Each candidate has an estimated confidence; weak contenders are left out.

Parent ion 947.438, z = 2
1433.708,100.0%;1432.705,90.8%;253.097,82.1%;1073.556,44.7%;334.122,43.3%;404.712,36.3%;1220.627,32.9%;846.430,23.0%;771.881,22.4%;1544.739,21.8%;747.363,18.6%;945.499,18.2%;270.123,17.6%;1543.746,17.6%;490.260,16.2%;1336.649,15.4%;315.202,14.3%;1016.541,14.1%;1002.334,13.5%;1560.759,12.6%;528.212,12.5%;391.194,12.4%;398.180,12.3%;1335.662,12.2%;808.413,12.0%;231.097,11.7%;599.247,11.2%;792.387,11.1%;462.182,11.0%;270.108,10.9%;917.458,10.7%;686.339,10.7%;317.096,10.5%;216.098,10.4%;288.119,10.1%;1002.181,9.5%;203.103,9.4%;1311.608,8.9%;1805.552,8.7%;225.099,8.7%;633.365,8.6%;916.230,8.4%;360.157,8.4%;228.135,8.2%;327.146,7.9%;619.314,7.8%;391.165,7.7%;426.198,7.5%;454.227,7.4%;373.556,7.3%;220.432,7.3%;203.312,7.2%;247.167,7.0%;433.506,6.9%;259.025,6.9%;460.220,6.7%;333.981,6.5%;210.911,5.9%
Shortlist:
- WM[Oxidation]QPDFGAVVQEVTDR, 90%
Modified residues: oxidation on M2; Formula: C83H124N22O27S; Calculated monoisotopic mass: 1892.8727 Da; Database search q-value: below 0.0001; From protein: 2-isopropylmalate synthase (leuA-2, Q8KAP9); Precursor neutral mass: 1892.861 Da; Order not shown by the fragments: W1-M2, Q11-E12, T14-R16
Fragment assignments: 228.135 [int GAV] | 270.123 [b2-CH4SO] | 334.122 [b2] | 360.157 [int PDF] | 391.194 [y3] | 398.180 [b3-CH4SO] | 462.182 [b3] | 490.260 [y4] | 747.363 [y6] | 771.881 [y14-H2O^2] | 846.430 [y7] | 945.499 [y8] | 1016.541 [y9] | 1073.556 [y10] | 1220.627 [y11] | 1335.662 [y12] | 1432.705 [y13] | 1433.708 [y13+i] | 1543.746 [y14-NH3] | 1544.739 [y14-NH3+i] | 1560.759 [y14]

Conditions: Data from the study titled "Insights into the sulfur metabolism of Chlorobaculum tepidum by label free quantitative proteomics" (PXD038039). The sample derives from Chlorobaculum tepidum TLS. The protease used was trypsin. Fragmentation by HCD.